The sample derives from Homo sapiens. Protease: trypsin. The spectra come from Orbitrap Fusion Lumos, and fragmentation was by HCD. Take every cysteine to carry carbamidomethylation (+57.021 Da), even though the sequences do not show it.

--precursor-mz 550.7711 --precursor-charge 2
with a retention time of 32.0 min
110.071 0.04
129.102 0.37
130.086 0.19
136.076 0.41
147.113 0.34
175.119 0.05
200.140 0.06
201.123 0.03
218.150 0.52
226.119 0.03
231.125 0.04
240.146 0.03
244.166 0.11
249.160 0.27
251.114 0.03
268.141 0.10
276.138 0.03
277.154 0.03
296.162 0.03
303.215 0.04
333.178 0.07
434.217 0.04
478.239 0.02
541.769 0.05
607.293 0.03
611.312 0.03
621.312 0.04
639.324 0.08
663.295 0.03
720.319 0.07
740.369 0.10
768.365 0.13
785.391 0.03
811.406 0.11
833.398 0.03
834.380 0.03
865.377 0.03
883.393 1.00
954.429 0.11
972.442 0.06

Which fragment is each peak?
  147.11 y1
  218.15 y2
  333.18 y3
  663.30 y7
  720.32 y8
  833.40 y9
  268.14 b2
  639.32 b7
  768.37 b8
  883.39 b9
  954.43 b10
  129.10 y1-H2O
  130.09 y1-NH3
  200.14 y2-H2O
  201.12 y2-NH3
  251.11 b2-NH3
  478.24 b5-NH3
  621.31 b7-H2O
  865.38 b9-H2O
  240.15 a2
  740.37 a8
  541.77 p-H2O²⁺

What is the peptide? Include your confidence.
(-17.03)-QRLGGGSEDAK, confident, 99%

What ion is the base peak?
m/z 883.393, ion b9, the first 9 residues (QRLGGGSED), charge 1+.

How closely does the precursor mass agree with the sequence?
Error in ppm: +1.7 (calculated m/z 550.7702).

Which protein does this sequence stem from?
RAC-alpha serine/threonine-protein kinase (AKT1, P31749), residues 390 to 400.

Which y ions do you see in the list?
y1, y2, y3, y7, y8 and y9.